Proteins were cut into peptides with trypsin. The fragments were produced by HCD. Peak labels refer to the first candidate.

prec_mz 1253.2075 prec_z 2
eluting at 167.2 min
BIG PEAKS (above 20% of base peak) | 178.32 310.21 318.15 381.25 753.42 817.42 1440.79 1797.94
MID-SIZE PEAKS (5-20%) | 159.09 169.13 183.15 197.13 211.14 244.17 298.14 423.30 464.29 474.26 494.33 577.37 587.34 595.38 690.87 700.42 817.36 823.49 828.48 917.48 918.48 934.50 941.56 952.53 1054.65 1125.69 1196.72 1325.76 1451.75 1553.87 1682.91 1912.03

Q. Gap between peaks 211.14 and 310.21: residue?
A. Difference 99.07, in line with valine (V) (residue mass 99.07).

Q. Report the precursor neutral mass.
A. The m/z less the proton mass (1.00728), all multiplied by 2, is 2504.400 Da.

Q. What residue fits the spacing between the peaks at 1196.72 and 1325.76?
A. With a residue mass of 129.04, glutamate (E) matches the gap of 129.04.

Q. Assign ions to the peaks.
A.
* 244.17 = y2 +PK
* 474.26 = y4 +TE
* 587.34 = y5 +L
* 700.42 = y6 +I
* 828.48 = y7 +Q
* 941.56 = y8 +I
* 1054.65 = y9 +L
* 1125.69 = y10 +A
* 1196.72 = y11 +A
* 1325.76 = y12 +E
* 1440.79 = y13 +D
* 1553.87 = y14 +L
* 1682.91 = y15 +E
* 1797.94 = y16 +D
* 211.14 = b2 +LP
* 310.21 = b3 +V
* 423.30 = b4 +L
* 494.33 = b5 +A
* 595.38 = b6 +T
* 823.49 = b8 +LD
* 952.53 = b9 +E
* 1451.75 = b14
* 577.37 = b6-18
* 183.15 = a2
* 169.13 = int(PV-28)
* 197.13 = int(PV)
* 381.25 = int(PVLA)

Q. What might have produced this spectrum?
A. LPVLATLDELDEAALIQILTEPK
Confidence: 99%

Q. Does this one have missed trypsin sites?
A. Zero missed sites.